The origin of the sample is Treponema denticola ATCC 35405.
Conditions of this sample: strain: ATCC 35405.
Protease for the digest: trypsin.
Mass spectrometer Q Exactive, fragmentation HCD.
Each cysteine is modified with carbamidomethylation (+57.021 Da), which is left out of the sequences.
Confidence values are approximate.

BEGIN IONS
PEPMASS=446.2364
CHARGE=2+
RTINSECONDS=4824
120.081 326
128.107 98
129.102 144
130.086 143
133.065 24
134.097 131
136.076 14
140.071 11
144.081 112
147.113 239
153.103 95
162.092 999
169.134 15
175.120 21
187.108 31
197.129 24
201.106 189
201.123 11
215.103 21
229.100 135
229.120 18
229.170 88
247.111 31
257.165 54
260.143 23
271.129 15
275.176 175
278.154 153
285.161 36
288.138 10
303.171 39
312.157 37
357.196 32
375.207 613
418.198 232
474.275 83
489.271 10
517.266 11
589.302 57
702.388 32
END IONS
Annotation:
147.113,y1
278.154,y2
375.207,y3
474.275,y4
589.302,y5
702.388,y6
303.171,b2
418.198,b3
517.266,b4
129.102,y1-H2O
130.086,y1-NH3
260.143,y2-H2O
357.196,y3-H2O
285.161,b2-H2O
162.092,a1
275.176,a2
489.271,a4
169.134,int VP-CO
187.108,int DV-CO
197.129,int VP
201.106,int PM-CO
201.123,int LD-CO
215.103,int DV
229.100,int PM
229.120,int LD
312.157,int DVP
120.081,Imm-F
Rank 1: (ac)-FLDVPMK (confidence 90%)
Formula: C42H66N8O11S
Calculated mass: 890.4572 Da
Mass error: +1.2 ppm
Backbone bonds with an ion: 6 of 6
Protein match: Peptidase, M24 family protein (TDE_1482, Q73MM6)
Position in protein: 482-488
Precursor neutral mass: 890.458 Da
Residues whose order the peaks leave open: none